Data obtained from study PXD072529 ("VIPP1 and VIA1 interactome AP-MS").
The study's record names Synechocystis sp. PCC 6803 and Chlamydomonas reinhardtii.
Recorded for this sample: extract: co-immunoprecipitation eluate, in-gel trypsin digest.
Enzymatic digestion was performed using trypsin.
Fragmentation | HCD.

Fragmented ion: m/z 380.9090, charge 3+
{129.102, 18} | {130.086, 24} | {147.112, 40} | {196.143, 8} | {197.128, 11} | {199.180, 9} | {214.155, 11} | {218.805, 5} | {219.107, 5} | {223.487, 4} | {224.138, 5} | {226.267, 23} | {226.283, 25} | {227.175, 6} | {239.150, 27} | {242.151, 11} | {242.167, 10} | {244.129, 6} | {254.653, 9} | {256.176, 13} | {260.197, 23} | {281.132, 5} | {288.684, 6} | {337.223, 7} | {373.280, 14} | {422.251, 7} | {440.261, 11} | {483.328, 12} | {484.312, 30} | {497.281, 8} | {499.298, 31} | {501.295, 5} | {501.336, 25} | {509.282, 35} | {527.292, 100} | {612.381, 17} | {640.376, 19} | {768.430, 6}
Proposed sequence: VRPSSIQIIK 0.99
PTMs: none; Molecular formula: C51H93N15O14; Calculated mass: 1139.7026 Da; Explained intensity: 77%; Bond coverage: 7 of 9; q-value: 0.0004; Protein match: 60S ribosomal protein L18a (CHLRE_01g047750v5, A8HN50); Protein's organism: Chlamydomonas reinhardtii; Order not fixed by the main ion series: V1-R2, P3-S4
Peak identities:
ion	m/z
y1-H2O	129.102
y1-NH3	130.086
y1	147.112
internal II-CO	199.180
internal IQ-CO	214.155
internal II	227.175
b2-NH3	239.150
internal IQ	242.151
b2	256.176
y2	260.197
y3	373.280
b4-H2O	422.251
b4	440.261
y4-H2O	483.328
y4-NH3	484.312
a5	499.298
y4	501.336
b5-H2O	509.282
b5	527.292
a6	612.381
b6	640.376
b7	768.430